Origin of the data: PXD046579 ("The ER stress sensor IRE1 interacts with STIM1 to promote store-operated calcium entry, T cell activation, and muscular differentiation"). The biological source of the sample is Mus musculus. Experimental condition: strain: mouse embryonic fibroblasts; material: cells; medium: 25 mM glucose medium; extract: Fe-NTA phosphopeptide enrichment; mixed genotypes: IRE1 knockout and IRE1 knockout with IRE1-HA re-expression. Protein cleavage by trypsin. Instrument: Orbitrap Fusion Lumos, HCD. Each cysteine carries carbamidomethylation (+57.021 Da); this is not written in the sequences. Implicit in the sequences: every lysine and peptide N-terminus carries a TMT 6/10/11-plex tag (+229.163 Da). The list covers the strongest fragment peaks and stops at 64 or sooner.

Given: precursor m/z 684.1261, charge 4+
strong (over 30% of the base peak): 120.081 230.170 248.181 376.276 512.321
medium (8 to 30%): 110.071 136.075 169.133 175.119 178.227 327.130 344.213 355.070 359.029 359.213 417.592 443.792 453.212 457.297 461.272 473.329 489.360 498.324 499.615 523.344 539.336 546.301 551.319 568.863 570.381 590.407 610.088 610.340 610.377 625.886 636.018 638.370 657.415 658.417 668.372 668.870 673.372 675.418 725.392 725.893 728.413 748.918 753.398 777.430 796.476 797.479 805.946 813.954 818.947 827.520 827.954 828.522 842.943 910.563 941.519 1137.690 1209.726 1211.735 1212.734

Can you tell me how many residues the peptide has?
Residue count: 18.

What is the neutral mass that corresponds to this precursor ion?
The m/z less the proton mass (1.00728), all multiplied by 4, is 2732.475 Da.

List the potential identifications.
EIGKHINMDGTINVDDFK
Match confidence: 0.99

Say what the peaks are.
110.071 (imm H) | 120.081 (imm F) | 230.170 (intact tag) | 359.213 (b(1)) | 376.276 (y(1)) | 417.592 (b(7) 3+) | 443.792 (b(4) 2+) | 461.272 (b(8) 3+) | 499.615 (b(9) 3+) | 512.321 (b(5) 2+) | 523.344 (y(2)) | 568.863 (b(6) 2+) | 625.886 (b(7) 2+) | 638.370 (y(3)) | 748.918 (b(9) 2+) | 753.398 (y(4)) | 777.430 (b(10) 2+) | 818.947 (b(11)-H2O 2+) | 827.954 (b(11) 2+) | 941.519 (b(13) 2+)

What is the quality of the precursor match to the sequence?
Calculated m/z 684.1267 implies an error of -0.8 ppm.

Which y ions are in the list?
y1, y2, y3 and y4.

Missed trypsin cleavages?
1 in total, after K4.

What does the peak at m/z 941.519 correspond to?
At m/z 941.519: b(13) 2+, corresponding to the first 13 residues (EIGKHINMDGTIN), charge 2+.